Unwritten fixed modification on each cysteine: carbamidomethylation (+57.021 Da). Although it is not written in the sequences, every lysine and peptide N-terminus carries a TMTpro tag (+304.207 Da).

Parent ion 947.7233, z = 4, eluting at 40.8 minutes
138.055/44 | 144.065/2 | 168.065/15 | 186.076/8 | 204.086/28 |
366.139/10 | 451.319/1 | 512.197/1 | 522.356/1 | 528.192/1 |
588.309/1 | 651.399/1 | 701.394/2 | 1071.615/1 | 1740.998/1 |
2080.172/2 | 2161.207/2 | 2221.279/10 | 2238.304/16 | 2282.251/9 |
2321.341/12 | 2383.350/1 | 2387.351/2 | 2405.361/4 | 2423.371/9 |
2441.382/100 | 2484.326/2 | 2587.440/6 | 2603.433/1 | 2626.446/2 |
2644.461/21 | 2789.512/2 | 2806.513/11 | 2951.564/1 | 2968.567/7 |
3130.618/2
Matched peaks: ox HexNAc fragment = 138.055, ox HexNAc fragment = 144.065, ox HexNAc-2H2O = 168.065, ox HexNAc-H2O = 186.076, ox HexNAc = 204.086, ox HexHexNAc = 366.139, ox HexHexNAcFuc = 512.197, ox Hex2HexNAc = 528.192, y5 = 588.309, y6 = 701.394, y10 = 1071.615, Y0 = 2238.304, Y1 = 2441.382, Y1+Fuc = 2587.440, Y2 = 2644.461, Y3 = 2806.513, Y4 = 2968.567, Y5 = 3130.618
ID: GKANSTGTLVITNPTR plus an N-glycan near 1550 Da; its composition is open (prob. 90%)
Observed mass: 3786.864 Da

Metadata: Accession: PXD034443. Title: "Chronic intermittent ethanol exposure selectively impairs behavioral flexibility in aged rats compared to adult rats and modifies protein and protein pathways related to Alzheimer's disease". The sample was sourced from Rattus norvegicus. Peptides were generated by digestion with trypsin. MS/MS acquired on Q Exactive HF.